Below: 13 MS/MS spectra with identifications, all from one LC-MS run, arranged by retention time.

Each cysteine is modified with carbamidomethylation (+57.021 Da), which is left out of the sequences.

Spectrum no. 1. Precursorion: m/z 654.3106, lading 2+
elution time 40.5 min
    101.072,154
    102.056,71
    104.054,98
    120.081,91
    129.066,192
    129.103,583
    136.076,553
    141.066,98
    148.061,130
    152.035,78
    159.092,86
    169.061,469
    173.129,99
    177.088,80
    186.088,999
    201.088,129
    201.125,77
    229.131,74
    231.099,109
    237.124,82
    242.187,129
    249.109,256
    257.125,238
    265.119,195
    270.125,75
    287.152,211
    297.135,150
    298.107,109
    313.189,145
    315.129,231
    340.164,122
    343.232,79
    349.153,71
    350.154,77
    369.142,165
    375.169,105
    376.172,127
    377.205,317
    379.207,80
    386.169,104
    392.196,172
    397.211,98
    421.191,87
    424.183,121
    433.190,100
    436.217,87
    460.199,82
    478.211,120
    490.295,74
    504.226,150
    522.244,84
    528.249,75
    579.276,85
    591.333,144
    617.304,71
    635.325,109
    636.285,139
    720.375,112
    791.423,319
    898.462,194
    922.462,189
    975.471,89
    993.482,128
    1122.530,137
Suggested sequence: GQEAMAETLKTE (prob. 99%)
Modifications: none | Molecular formula: C53H90N14O22S | Precursor neutral mass: 1306.607 Da
Peak annotations:
148.06,y1
249.11,y2
377.21,y3
490.30,y4
591.33,y5
720.38,y6
791.42,y7
922.46,y8
993.48,y9
1122.53,y10
186.09,b2
315.13,b3
386.17,b4
231.10,y2-H2O
975.47,y9-H2O
169.06,b2-NH3
298.11,b3-NH3
369.14,b4-NH3
201.09,internal EA
242.19,internal LK
343.23,internal TLK
101.07,imm(Q)
102.06,imm(E)
104.05,imm(M)

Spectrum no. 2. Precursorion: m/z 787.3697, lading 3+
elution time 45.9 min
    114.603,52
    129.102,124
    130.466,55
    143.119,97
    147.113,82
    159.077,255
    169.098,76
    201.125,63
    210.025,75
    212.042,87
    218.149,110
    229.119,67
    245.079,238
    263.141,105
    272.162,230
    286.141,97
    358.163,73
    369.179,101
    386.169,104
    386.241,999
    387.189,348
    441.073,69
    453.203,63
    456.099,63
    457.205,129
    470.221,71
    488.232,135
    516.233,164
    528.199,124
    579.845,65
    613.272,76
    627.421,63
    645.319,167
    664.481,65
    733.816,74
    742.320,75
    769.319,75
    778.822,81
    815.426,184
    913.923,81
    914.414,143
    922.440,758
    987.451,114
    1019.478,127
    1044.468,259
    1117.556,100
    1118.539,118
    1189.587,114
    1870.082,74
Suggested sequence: TGLDEPADEDKANSTGLGSDPAAK selected as M+1 (prob. 90%)
Modifications: none | Molecular formula: C96H155N27O42 | Precursor neutral mass: 2359.087 Da (M+1 peak)
Peak annotations:
147.11,y1
218.15,y2
386.24,y4
645.32,y7
815.43,y9
1117.56,y12
922.44,y19++
1044.47,y21++
159.08,b2
272.16,b3
387.19,b4
516.23,b5
613.27,b6
987.45,b20++
129.10,y1-H2O
201.13,y2-NH3
286.14,y6-NH3++
913.92,y19-NH3++
369.18,b4-H2O
169.10,internal PA
229.12,internal LD
245.08,internal DE
358.16,internal LDE
528.20,internal PADED

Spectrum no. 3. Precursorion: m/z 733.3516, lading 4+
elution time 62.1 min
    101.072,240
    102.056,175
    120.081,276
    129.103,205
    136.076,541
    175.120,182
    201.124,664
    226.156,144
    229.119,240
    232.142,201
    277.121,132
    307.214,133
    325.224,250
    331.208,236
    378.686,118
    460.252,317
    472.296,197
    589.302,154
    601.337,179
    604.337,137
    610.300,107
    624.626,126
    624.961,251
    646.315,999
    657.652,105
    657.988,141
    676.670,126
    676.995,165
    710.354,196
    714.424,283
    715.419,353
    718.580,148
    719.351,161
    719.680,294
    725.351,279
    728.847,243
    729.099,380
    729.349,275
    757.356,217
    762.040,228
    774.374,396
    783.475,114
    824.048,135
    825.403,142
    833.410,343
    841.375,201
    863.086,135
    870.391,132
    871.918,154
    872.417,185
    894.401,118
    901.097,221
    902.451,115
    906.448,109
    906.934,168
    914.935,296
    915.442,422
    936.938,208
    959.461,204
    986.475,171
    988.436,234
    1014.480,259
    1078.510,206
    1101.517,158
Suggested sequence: DLDERPDFLYGQRHEVGQQGEEVGR selected as M+1 (prob. 99%)
Modifications: none | Molecular formula: C124H189N39O44 | Precursor neutral mass: 2929.377 Da (M+1 peak)
Peak annotations:
175.12,y1
232.14,y2
331.21,y3
460.25,y4
589.30,y5
646.32,y6
774.37,y7
959.46,y9
833.41,y15++
914.94,y16++
610.30,y16+++
901.10,y23+++
229.12,b2
841.38,b7
988.44,b8
1101.52,b9
871.92,b14++
624.63,b15+++
657.65,b16+++
1014.48,b17++
676.67,b17+++
1078.51,b18++
719.35,b18+++
762.04,b19+++
824.05,b21+++
757.36,y7-NH3
378.69,y7-H2O++
201.12,a2
728.85,p-NH3++++
101.07,imm(Q)
102.06,imm(E)
120.08,imm(F)
136.08,imm(Y)
624.96,b15+++ iso1
657.99,b16+++ iso1
719.68,b18+++ iso1
729.10,p-NH3++++ iso1
729.35,p-NH3++++ iso2
872.42,b14++ iso1
915.44,y16++ iso1

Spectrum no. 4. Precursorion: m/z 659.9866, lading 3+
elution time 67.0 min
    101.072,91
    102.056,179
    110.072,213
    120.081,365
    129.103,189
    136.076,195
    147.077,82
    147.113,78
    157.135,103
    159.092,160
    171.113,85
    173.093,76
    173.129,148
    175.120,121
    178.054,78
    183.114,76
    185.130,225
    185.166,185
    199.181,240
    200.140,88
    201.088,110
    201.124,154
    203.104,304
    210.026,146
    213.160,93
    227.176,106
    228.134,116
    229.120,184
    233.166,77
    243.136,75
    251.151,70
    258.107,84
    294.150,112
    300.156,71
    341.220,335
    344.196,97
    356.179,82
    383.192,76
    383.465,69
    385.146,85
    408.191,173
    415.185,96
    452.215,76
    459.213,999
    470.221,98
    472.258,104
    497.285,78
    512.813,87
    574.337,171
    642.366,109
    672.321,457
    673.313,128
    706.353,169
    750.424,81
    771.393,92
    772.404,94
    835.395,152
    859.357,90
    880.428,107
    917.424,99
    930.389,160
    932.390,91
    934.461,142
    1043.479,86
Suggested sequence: ALEQCQEALVEANINM(ox)K selected as M+1 (prob. 99%)
Modifications: oxidation on M16 | Molecular formula: C81H137N23O30S2 | Precursor neutral mass: 1976.938 Da (M+1 peak)
Peak annotations:
147.11,y1
294.15,y2
408.19,y3
706.35,y6
835.40,y7
934.46,y8
185.13,b2
859.36,b7
930.39,b8
1043.48,b9
129.10,y1-H2O
771.39,y7-CH4SO
917.42,y8-NH3
157.14,a2
101.07,imm(Q)
102.06,imm(E)

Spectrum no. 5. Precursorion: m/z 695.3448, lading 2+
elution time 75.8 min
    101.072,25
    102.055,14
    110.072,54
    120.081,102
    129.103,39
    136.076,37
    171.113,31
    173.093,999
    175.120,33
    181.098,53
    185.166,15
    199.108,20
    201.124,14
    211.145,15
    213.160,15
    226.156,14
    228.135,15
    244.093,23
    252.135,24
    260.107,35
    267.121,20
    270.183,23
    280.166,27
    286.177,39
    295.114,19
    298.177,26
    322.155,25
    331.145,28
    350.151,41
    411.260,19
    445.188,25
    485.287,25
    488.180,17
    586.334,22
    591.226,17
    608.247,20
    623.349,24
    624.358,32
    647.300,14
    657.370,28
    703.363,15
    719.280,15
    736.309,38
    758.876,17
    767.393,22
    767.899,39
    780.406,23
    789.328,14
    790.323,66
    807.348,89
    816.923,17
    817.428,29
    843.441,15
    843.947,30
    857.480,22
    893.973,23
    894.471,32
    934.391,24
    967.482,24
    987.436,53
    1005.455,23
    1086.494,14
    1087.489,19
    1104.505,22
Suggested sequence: CGINYQAPTVIPG (prob. 99%)
Modifications: only the fixed ones | Molecular formula: C61H96N16O19S | Precursor neutral mass: 1388.675 Da
Peak annotations:
173.09,y2
286.18,y3
331.15,b3
445.19,b4
608.25,b5
736.31,b6
807.35,b7
1005.46,b9
1104.51,b10
591.23,b5-NH3
719.28,b6-NH3
789.33,b7-H2O
790.32,b7-NH3
987.44,b9-H2O
1086.49,b10-H2O
1087.49,b10-NH3
171.11,internal GI
181.10,internal PT-H2O
185.17,internal VI-CO
199.11,internal PT
201.12,internal TV
211.15,internal IP
213.16,internal VI
228.14,internal IN
280.17,internal PTV-H2O
298.18,internal PTV
411.26,internal PTVI
101.07,imm(Q)
136.08,imm(Y)

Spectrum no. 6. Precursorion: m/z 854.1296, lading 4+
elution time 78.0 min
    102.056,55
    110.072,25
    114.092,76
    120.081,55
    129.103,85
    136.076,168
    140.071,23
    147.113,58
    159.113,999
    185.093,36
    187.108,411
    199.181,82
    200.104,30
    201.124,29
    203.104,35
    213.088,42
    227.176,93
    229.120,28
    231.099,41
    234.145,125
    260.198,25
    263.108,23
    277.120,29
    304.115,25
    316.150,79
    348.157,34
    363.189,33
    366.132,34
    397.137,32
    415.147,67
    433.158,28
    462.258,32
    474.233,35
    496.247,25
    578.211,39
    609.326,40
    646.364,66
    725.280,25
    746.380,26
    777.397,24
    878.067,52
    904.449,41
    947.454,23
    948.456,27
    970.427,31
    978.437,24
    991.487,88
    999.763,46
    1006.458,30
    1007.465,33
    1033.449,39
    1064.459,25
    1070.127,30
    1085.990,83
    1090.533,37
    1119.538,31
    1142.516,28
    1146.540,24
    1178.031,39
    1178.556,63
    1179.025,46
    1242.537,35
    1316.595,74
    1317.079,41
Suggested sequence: SVETSDYFEAISEEKM(ox)DSEEVSSAHFVESK selected as M+1 (prob. 99%)
Modifications: oxidation on M16 | Molecular formula: C145H218N34O59S | Precursor neutral mass: 3412.489 Da (M+1 peak)
Peak annotations:
147.11,y1
234.15,y2
363.19,y3
462.26,y4
609.33,y5
746.38,y6
904.45,y8
991.49,y9
496.25,y9++
1085.99,y19++
1142.52,y20++
1178.03,y21++
970.43,y25+++
187.11,b2
316.15,b3
129.10,y1-H2O
1033.45,y18-H2O++
159.11,a2
201.12,internal IS
203.10,internal ET-CO
213.09,internal ET-H2O
229.12,internal VE
231.10,internal ET
277.12,internal FE
304.12,internal TSD
348.16,internal FEA
366.13,internal SDY
433.16,internal ETSD
102.06,imm(E)
110.07,imm(H)
120.08,imm(F)
136.08,imm(Y)

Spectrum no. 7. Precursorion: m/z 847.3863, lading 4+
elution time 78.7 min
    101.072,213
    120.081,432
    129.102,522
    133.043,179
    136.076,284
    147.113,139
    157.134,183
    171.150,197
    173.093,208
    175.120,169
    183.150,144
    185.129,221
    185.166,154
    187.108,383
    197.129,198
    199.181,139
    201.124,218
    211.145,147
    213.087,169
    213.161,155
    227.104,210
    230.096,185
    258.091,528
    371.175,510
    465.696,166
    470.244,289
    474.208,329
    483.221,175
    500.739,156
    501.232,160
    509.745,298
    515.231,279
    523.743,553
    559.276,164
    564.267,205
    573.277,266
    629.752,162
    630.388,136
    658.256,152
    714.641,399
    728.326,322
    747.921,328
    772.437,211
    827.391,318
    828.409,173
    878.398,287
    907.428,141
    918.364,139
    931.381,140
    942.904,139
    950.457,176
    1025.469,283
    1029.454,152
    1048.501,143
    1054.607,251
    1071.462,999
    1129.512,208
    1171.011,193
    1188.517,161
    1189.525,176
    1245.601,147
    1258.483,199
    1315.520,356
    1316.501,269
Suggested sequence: QKCFPDGNVVVPCIVEEVGPENCACNEHK selected as M+1 (prob. 90%)
Modifications: only the fixed ones | Molecular formula: C141H221N41O48S4 | Precursor neutral mass: 3385.516 Da (M+1 peak)
Peak annotations:
147.11,y1
918.36,y7
1258.48,y10
629.75,y10++
1315.52,y11
658.26,y11++
942.90,y16++
1071.46,y18++
714.64,y18+++
564.27,b4
474.21,b8++
523.74,b9++
573.28,b10++
129.10,y1-H2O
465.70,b8-NH3++
1029.45,b9-NH3
515.23,b9-NH3++
101.07,a1
371.18,internal PCI
470.24,internal VPCI
483.22,internal PDGNV
728.33,internal PCIVEE
120.08,imm(F)
133.04,imm(C(cam))

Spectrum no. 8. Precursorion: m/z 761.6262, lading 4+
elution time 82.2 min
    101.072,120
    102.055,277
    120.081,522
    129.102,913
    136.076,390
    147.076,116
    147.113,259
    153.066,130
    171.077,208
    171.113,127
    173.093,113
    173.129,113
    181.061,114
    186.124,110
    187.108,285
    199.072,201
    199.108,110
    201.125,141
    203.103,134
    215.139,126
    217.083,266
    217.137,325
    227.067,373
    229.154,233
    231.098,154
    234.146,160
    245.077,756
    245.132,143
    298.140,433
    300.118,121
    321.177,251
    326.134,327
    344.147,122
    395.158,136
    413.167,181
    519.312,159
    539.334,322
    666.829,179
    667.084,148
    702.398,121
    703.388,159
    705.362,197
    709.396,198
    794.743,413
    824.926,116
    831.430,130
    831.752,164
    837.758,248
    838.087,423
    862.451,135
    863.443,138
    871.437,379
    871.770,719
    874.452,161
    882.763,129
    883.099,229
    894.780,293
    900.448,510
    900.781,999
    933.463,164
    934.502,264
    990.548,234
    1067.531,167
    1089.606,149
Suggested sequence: EDVSTETFDSGKVDDSQIVKDLDVVSSK selected as M+1 (prob. 98%)
Modifications: none | Molecular formula: C128H208N32O53 | Precursor neutral mass: 3042.476 Da (M+1 peak)
Peak annotations:
147.11,y1
234.15,y2
321.18,y3
519.31,y5
862.45,y8
990.55,y9
1089.61,y10
709.40,y13++
1067.53,y20++
794.74,y22+++
837.76,y23+++
871.44,y24+++
900.45,y25+++
933.46,y26+++
245.08,b2
344.15,b3
129.10,y1-H2O
227.07,b2-H2O
326.13,b3-H2O
413.17,b4-H2O
102.06,a1
217.08,a2
101.07,imm(Q)
120.08,imm(F)
838.09,y23+++ iso1
871.77,y24+++ iso1
900.78,y25+++ iso1

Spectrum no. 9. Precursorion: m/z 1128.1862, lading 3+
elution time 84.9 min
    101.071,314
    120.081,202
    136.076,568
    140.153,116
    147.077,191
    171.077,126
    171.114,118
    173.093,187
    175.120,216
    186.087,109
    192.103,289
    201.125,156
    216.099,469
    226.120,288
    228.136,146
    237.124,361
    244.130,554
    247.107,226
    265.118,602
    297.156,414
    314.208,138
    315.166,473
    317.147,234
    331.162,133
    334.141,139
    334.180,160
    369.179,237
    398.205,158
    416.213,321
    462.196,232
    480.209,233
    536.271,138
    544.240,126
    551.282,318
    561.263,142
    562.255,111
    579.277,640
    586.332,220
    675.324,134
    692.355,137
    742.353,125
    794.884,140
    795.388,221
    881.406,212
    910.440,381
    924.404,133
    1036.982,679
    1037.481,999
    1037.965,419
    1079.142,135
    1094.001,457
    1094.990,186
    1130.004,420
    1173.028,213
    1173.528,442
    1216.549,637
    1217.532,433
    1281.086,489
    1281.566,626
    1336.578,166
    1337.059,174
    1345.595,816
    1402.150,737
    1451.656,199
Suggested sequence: YTSQVIEESSANPQSGDRPFYDYLEGCLR selected as M+1 (prob. 90%)
Modifications: only the fixed ones | Molecular formula: C146H217N39O52S | Precursor neutral mass: 3381.537 Da (M+1 peak)
Peak annotations:
175.12,y1
910.44,y7
794.88,y12++
1036.98,y17++
1094.00,y18++
1173.03,y20++
1216.55,y21++
1281.09,y22++
1345.60,y23++
1402.15,y24++
1451.66,y25++
265.12,b2
480.21,b4
579.28,b5
692.36,b6
1037.48,b9
1336.58,y23-H2O++
247.11,b2-H2O
334.14,b3-H2O
462.20,b4-H2O
561.26,b5-H2O
562.26,b5-NH3
675.32,b6-NH3
237.12,a2
551.28,a5
186.09,internal AN
216.10,internal SQ
226.12,internal PQ
228.14,internal QV
297.16,internal SQV-H2O
315.17,internal SQV
317.15,internal TSQ
416.21,internal TSQV
101.07,imm(Q)
120.08,imm(F)
136.08,imm(Y)
795.39,y12++ iso1
1173.53,y20++ iso1

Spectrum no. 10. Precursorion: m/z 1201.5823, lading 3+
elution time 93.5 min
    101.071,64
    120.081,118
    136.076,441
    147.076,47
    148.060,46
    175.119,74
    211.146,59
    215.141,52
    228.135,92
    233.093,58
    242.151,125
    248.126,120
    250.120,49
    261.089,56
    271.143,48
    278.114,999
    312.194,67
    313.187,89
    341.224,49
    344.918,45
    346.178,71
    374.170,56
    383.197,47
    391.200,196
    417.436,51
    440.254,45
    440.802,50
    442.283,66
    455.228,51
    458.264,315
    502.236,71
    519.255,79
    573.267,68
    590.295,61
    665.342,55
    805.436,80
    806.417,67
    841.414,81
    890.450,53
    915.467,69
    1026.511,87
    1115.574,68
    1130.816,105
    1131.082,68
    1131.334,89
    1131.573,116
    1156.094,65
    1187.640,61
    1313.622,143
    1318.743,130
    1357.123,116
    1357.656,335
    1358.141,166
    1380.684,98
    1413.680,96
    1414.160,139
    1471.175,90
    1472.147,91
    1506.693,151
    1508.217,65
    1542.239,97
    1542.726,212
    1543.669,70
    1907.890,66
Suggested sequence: YNIQAADLSGEEFLEQLGQDKFQGDVNQAAFR selected as M+1 (prob. 90%)
Modifications: none | Molecular formula: C158H237N43O54 | Precursor neutral mass: 3601.725 Da (M+1 peak)
Peak annotations:
175.12,y1
805.44,y7
1380.68,y12
1156.09,y20++
1313.62,y23++
1357.12,y24++
1413.68,y25++
1471.18,y26++
1506.69,y27++
1542.24,y28++
278.11,b2
391.20,b3
519.26,b4
590.30,b5
261.09,b2-NH3
374.17,b3-NH3
502.24,b4-NH3
573.27,b5-NH3
250.12,a2
228.14,internal NI
242.15,internal IQ
313.19,internal IQA
101.07,imm(Q)
120.08,imm(F)
136.08,imm(Y)

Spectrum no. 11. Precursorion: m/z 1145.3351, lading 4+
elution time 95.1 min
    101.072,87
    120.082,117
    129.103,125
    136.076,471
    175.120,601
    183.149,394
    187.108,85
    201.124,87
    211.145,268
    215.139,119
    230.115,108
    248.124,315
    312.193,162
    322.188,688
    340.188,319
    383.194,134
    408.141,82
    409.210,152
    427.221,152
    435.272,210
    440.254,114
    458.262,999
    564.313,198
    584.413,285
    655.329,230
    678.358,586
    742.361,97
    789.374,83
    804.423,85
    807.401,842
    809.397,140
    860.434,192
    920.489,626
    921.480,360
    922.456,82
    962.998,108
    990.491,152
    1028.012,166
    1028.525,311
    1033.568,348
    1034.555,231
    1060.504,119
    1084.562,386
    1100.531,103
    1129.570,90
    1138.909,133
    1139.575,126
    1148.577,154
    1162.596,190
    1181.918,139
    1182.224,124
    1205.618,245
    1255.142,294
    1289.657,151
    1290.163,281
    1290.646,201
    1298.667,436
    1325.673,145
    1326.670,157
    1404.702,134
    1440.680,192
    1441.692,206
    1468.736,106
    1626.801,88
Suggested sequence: KKTLLPDANYSVEQHQAMIGANVSPIESLDYELIENELFR selected as M+3 (prob. 99%)
Modifications: none | Molecular formula: C203H320N52O66S | Precursor neutral mass: 4577.311 Da (M+3 peak)
Peak annotations:
175.12,y1
322.19,y2
435.27,y3
564.31,y4
678.36,y5
807.40,y6
920.49,y7
1033.57,y8
1162.60,y9
1325.67,y10
990.49,y16++
1326.67,y23++
129.10,b2++
584.41,b5
1028.01,b18++
1084.56,b19++
1148.58,b21++
1205.62,b22++
1255.14,b23++
1298.67,b24++
1139.58,b21-H2O++
1289.66,b24-H2O++
1290.16,b24-NH3++
183.15,internal LP-CO
187.11,internal SV
201.12,internal SL
211.15,internal LP
215.14,internal TL
340.19,internal PIE
408.14,internal DYE
427.22,internal SPIE
655.33,internal PIESLD
101.07,imm(Q)
120.08,imm(F)
136.08,imm(Y)

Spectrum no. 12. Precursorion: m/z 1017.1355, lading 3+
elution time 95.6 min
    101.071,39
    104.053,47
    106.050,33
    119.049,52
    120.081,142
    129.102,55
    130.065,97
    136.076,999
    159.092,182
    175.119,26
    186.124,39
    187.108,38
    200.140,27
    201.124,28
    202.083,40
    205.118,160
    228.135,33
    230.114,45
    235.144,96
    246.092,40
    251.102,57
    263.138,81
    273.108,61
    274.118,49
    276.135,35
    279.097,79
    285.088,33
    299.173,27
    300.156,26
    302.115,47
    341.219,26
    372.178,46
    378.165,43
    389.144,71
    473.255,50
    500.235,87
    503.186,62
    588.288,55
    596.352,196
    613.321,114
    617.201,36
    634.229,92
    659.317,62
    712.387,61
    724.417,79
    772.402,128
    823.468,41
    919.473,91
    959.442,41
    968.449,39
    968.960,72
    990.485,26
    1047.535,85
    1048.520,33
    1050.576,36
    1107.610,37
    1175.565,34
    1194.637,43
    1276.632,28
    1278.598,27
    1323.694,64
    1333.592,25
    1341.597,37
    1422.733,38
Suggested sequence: GKGMVDALFQGATGMGTQNAIMNSWDYVS (prob. 90%)
Modifications: none | Molecular formula: C131H201N35O43S3 | Precursor neutral mass: 3048.385 Da
Peak annotations:
106.05,y1
205.12,y2
186.12,b2
473.26,b5
588.29,b6
659.32,b7
772.40,b8
919.47,b9
1047.54,b10
1175.57,b12
1276.63,b13
968.45,b20++
1341.60,b26++
187.11,y2-H2O
959.44,b20-H2O++
202.08,internal NS
230.11,internal TQ
235.14,internal YV-CO
246.09,internal MN
251.10,internal DY-CO
263.14,internal YV
274.12,internal SW
276.14,internal FQ
279.10,internal DY
299.17,internal NAI
300.16,internal DAL
302.12,internal WD
378.17,internal DYV
389.14,internal SWD
503.19,internal NSWD
101.07,imm(Q)
104.05,imm(M)
120.08,imm(F)
136.08,imm(Y)
159.09,imm(W)

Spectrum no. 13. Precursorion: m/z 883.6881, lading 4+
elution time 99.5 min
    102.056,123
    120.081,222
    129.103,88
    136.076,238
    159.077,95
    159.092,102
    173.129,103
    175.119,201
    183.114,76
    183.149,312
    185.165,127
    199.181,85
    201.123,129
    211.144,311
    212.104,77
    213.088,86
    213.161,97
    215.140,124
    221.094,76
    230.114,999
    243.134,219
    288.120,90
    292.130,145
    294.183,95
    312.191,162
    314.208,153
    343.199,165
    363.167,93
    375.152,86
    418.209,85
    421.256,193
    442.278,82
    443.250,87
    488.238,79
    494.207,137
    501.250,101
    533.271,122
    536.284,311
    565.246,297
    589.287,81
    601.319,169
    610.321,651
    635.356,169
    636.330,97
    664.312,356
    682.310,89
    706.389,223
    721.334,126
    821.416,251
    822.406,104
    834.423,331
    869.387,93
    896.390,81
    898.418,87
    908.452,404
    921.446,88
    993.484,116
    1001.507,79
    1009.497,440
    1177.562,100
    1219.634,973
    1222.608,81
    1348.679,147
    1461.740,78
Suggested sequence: YGAAMAVGISCAGTASSEAISLLEPLTSDAVDFVR selected as M+2 (prob. 99%)
Modifications: only the fixed ones | Molecular formula: C152H245N39O53S2 | Precursor neutral mass: 3530.723 Da (M+2 peak)
Peak annotations:
175.12,y1
421.26,y3
536.28,y4
635.36,y5
706.39,y6
821.42,y7
908.45,y8
1009.50,y9
1219.63,y11
610.32,y11++
1348.68,y12
221.09,b2
292.13,b3
363.17,b4
494.21,b5
565.25,b6
664.31,b7
721.33,b8
834.42,b9
921.45,b10
601.32,y11-H2O++
159.08,internal GT
173.13,internal IS-CO
183.11,internal IS-H2O
183.15,internal PL-CO
201.12,internal IS
211.14,internal PL
212.10,internal AGT-H2O
215.14,internal LT
230.11,internal AGT
243.13,internal LE
288.12,internal SEA
294.18,internal PLT-H2O
312.19,internal PLT
314.21,internal ISL
375.15,internal ASSE
443.25,internal SLLE
102.06,imm(E)
120.08,imm(F)
136.08,imm(Y)

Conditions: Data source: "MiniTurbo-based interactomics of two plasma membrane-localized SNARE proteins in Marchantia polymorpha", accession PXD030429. The specimen is from Marchantia polymorpha. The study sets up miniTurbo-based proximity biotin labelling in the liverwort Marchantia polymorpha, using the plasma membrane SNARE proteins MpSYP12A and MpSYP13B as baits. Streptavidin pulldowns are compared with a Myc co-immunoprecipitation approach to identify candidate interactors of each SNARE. The digestion used trypsin. Fragmentation by HCD; spectra measured on Q Exactive.